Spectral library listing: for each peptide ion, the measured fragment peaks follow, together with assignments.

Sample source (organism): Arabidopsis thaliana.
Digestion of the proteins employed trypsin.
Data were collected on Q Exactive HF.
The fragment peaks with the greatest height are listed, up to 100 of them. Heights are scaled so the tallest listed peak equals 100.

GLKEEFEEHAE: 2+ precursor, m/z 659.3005
<peaks>
102.055 <2> <imm. E>,
103.039 <2>,
110.072 <36> <imm. H>,
116.071 <1>,
120.081 <3> <imm. F>,
129.103 <100>,
133.087 <1>,
136.076 <2>,
143.118 <22> <a2>,
148.060 <3> <y1>,
171.113 <5> <b2>,
181.109 <1> <HA-CO internal>,
195.113 <2>,
209.103 <7> <HA internal>,
213.123 <2>,
215.140 <1>,
219.097 <6> <y2>,
231.098 <1> <EE-CO internal>,
240.134 <4> <KE-H2O internal>,
242.186 <2> <LK internal>,
249.099 <2> <EH-H2O internal>,
258.146 <2> <KE internal>,
259.092 <2> <EE internal>,
267.110 <6> <EH internal>,
277.118 <2> <EF internal>,
281.198 <3> <b3-H2O>,
299.209 <3> <b3>,
305.048 <2>,
320.135 <2>,
338.147 <3> <y3-H2O>,
356.157 <21> <y3>,
369.177 <1> <KEE-H2O internal>,
387.189 <1> <KEE internal>,
388.152 <1> <EEF-H2O internal>,
396.154 <2> <EEH internal>,
406.162 <3> <EEF internal>,
410.242 <5> <b4-H2O>,
428.251 <12> <b4>,
451.205 <2>,
456.692 <2>,
465.205 <9>,
467.187 <4> <y4-H2O>,
485.198 <8> <y4>,
486.728 <3>,
500.722 <4>,
509.730 <2>,
515.228 <1>,
527.254 <2>,
532.741 <2>,
535.205 <1> <EEFE internal>,
536.260 <5>,
539.281 <1> <b5-H2O>,
541.249 <2> <b9-H2O²⁺>,
543.222 <3> <FEEH internal>,
550.253 <13> <b9²⁺>,
556.310 <1>,
557.298 <4> <b5>,
565.247 <2> <y9-H2O²⁺>,
565.739 <4> <y9-NH3²⁺>,
569.811 <2>,
570.304 <4>,
571.779 <3>,
574.253 <19> <y9²⁺>,
585.777 <4> <b10²⁺>,
588.310 <2>,
596.232 <3> <y5-H2O>,
601.811 <2>,
602.309 <7>,
612.855 <2>,
614.248 <7> <y5>,
641.787 <2>,
644.264 <2>,
650.300 <3> <p-H2O²⁺>,
654.252 <2>,
664.245 <2>,
672.265 <3>,
704.364 <2> <b6>,
743.299 <5> <y6-H2O>,
761.317 <12> <y6>,
762.310 <2>,
773.302 <4>,
783.292 <4>,
792.346 <5>,
801.305 <9>,
815.391 <1> <b7-H2O>,
833.404 <2> <b7>,
844.344 <2>,
854.334 <2>,
872.344 <13> <y7-H2O>,
890.361 <15> <y7>,
929.401 <4>,
944.437 <3> <b8-H2O>,
962.449 <8> <b8>,
983.377 <1>,
1000.444 <2>,
1001.378 <9> <y8-H2O>,
1019.391 <24> <y8>,
1099.514 <2> <b9>,
1147.484 <7> <y9>,
1148.505 <3>
</peaks>
Assignment confidence: 99%